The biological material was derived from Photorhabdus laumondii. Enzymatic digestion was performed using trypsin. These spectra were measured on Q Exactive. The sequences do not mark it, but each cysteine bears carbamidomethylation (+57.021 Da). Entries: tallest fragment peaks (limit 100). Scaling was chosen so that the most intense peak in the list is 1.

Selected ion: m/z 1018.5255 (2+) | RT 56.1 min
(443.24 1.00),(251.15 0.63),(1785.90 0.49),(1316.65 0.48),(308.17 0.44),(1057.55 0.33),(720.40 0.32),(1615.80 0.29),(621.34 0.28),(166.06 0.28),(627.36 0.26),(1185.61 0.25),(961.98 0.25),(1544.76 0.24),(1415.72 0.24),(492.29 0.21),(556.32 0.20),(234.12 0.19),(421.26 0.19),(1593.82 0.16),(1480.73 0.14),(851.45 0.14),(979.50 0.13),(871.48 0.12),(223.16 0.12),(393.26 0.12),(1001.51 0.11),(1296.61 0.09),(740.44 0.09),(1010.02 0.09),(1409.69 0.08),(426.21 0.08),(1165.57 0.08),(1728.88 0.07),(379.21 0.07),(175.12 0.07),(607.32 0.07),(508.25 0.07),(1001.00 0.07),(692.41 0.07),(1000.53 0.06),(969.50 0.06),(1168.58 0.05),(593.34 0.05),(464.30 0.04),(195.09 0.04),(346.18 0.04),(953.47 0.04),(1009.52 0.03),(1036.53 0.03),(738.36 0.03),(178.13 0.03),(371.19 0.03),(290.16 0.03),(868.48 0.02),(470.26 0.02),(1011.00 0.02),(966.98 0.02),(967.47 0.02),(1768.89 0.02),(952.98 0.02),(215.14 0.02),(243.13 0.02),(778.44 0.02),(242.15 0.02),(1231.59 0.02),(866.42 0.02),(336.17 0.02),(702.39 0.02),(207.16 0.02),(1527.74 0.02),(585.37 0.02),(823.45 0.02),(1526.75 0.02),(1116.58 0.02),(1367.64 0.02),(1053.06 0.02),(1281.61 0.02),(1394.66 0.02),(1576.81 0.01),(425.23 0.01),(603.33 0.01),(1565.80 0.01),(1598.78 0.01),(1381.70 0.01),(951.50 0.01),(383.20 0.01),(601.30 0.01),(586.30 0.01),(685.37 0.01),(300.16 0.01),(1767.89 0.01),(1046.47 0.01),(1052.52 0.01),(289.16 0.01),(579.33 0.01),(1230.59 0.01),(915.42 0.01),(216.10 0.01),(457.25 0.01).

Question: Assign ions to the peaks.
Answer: 175.12 [y1 +R], 289.16 [y2 +N], 346.18 [y3 +G], 443.24 [y4 +P], 556.32 [y5 +L], 627.36 [y6 +A], 740.44 [y7 +I], 871.48 [y8 +M], 1000.53 [y9 +E], 1057.55 [y10 +G], 1185.61 [y11 +Q], 1316.65 [y12 +M], 1415.72 [y13 +V], 1544.76 [y14 +E], 1615.80 [y15 +A], 1728.88 [y16 +L], 1785.90 [y17 +G], 961.98 [y18^2 +H], 251.15 [b2 +IH], 308.17 [b3 +G], 421.26 [b4 +L], 492.29 [b5 +A], 621.34 [b6 +E], 720.40 [b7 +V], 851.45 [b8 +M], 979.50 [b9 +Q], 1036.53 [b10 +G], 1165.57 [b11 +E], 1296.61 [b12 +M], 1409.69 [b13 +I], 1480.73 [b14 +A], 1593.82 [b15 +L], 425.23 [y4-H2O], 426.21 [y4-NH3], 1168.58 [y11-NH3], 1526.75 [y14-H2O], 1598.78 [y15-NH3], 1767.89 [y17-H2O], 1768.89 [y17-NH3], 952.98 [y18-H2O^2], 953.47 [y18-NH3^2], 290.16 [b3-H2O], 603.33 [b6-H2O], 702.39 [b7-H2O], 223.16 [a2], 393.26 [a4], 464.30 [a5], 593.34 [a6], 692.41 [a7], 823.45 [a8], 951.50 [a9], 1381.70 [a13], 1565.80 [a15], 1009.52 [precursor-H2O^2], 1010.02 [precursor-NH3^2], 195.09 [internal-HG], 242.15 [internal-GLA], 300.16 [internal-AEV], 371.19 [internal-GLAE], 379.21 [internal-HGLA], 1527.74 [y14-H2O M+1]

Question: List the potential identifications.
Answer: IHGLAEVMQGEMIALPGNR (very high)

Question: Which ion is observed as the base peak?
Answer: The ion y4 accounts for m/z 443.24: the last 4 residues (PGNR), charge 1+.

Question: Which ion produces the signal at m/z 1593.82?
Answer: The peak at m/z 1593.82 is assigned to b15, which represents the first 15 residues (IHGLAEVMQGEMIAL), charge 1+.

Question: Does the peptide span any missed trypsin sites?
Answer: Missed cleavages: none.

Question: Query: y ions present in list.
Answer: y1, y2, y3, y4, y5, y6, y7, y8, y9, y10, y11, y12, y13, y14, y15, y16, y17 and y18.